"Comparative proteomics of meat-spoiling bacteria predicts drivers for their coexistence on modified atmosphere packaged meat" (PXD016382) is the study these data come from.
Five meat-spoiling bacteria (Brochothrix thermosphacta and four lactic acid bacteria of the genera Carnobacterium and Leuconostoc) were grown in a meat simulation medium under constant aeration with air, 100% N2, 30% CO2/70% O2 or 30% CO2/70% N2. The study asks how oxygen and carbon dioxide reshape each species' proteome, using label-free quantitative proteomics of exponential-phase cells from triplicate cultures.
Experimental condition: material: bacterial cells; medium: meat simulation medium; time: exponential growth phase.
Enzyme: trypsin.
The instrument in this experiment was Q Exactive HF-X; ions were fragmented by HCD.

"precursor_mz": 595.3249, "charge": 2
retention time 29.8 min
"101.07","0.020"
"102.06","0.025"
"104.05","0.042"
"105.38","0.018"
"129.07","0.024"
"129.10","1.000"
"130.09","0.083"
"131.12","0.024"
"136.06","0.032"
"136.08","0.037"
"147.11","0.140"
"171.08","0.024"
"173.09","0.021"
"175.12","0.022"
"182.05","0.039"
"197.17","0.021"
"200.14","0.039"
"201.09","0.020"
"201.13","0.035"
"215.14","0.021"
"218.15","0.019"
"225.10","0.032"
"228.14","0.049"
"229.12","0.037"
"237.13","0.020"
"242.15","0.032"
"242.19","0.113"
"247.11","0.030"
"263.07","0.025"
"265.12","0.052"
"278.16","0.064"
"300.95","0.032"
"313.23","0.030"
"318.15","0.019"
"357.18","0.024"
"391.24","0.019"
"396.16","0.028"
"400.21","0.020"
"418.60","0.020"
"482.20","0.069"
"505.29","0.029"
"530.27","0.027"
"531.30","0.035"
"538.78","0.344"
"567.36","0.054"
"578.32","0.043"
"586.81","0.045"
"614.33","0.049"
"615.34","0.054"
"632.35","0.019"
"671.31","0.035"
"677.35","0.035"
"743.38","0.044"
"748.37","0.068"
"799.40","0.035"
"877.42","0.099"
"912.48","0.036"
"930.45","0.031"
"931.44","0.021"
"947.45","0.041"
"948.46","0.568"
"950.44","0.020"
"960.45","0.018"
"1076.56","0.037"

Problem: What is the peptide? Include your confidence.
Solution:
1) IKAENENLMK (99%)

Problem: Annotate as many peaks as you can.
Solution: 147.11 -> y1 +K, 278.16 -> y2 +M, 391.24 -> y3 +L, 505.29 -> y4 +N, 748.37 -> y6 +NE, 877.42 -> y7 +E, 948.46 -> y8 +A, 1076.56 -> y9 +K, 538.78 -> y9²⁺, 242.19 -> b2 +IK, 313.23 -> b3 +A, 799.40 -> b7, 400.21 -> b7²⁺, 129.10 -> y1-H2O, 130.09 -> y1-NH3, 930.45 -> y8-H2O, 931.44 -> y8-NH3, 530.27 -> y9-NH3²⁺, 586.81 -> parent-NH3²⁺, 173.09 -> int AE-CO, 200.14 -> int KA, 201.09 -> int AE, 228.14 -> int NL, 357.18 -> int ENL, 102.06 -> imm(E), 104.05 -> imm(M)

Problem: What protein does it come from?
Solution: YihY/virulence factor BrkB family protein (RAK27_00485, A0AAW9JNS0, Carnobacterium maltaromaticum), residues 309 to 318.

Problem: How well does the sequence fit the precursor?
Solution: Compared with the calculated m/z (595.3159), the error amounts to +15.1 ppm.

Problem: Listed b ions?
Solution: b2, b3 and b7.